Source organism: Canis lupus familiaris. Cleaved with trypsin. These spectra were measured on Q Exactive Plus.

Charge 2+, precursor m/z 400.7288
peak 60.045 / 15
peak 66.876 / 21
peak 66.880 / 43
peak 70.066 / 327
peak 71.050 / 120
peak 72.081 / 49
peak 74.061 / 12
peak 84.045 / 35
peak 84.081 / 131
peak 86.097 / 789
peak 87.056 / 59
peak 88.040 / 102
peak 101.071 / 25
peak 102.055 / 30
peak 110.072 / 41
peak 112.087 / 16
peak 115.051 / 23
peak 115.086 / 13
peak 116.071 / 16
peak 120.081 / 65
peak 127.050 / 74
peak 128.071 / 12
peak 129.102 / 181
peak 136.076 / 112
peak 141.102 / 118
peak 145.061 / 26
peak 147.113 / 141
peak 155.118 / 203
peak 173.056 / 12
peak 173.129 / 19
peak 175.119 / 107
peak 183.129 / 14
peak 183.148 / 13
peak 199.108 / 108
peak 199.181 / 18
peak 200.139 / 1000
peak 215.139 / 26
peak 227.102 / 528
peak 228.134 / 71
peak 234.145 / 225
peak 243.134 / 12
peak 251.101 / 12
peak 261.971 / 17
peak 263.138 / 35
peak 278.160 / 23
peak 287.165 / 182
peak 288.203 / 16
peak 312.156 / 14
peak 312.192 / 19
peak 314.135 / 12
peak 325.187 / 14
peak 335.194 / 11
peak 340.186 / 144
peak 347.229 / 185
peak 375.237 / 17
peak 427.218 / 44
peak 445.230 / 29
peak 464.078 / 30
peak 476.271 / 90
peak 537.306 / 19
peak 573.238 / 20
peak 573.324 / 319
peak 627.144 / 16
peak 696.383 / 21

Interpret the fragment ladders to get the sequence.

Precursor m/z 400.7288 at 2+ works out to 799.443 Da neutral mass.

y series read C-terminus first; origin at water plus a proton (19.018):
y1 147.113: +128.095 = K
y2 234.145: +87.032 = S
y3 347.229: +113.084 = L/I
y4 476.271: +129.042 = E
y5 573.324: +97.053 = P
Final y -> MH+: 227.13 = a gap that may be A + R, or L/I + N, or Q + V (this step gives no order)

b series from the N-terminal end, starting value H+ (1.007):
b2 228.134: +227.127 = a gap that may be A + R, or L/I + N, or Q + V (this step gives no order)
b3 325.187: +97.053 = P

Together the steps give (227.127 Da)PELSK, with each open stretch written as its mass. I and L are not distinguished.

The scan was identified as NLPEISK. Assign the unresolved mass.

227.127 Da is NL, whose residues add up to 227.127.
Its calculated mass is 799.444 Da, and the precursor gives 799.443.

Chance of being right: 0.90
Assignments: Imm-S at 60.045; Imm-P at 70.066; Imm-E-18 at 84.045; Imm-K-17 at 84.081; Imm-L/I at 86.097; a1 at 87.056; Imm-E at 102.055; y1-18 at 129.102; y1 at 147.113; internal-PE-28 at 199.108; a2 at 200.139; internal-EI-28 at 215.139; internal-PE at 227.102; b2 at 228.134; y2 at 234.145; internal-EI at 243.134; y5-18(2+) at 278.160; y5(2+) at 287.165; b3 at 325.187; y6-17(2+) at 335.194; internal-LPE at 340.186; y3 at 347.229; internal-PEIS at 427.218; y4 at 476.271; y5 at 573.324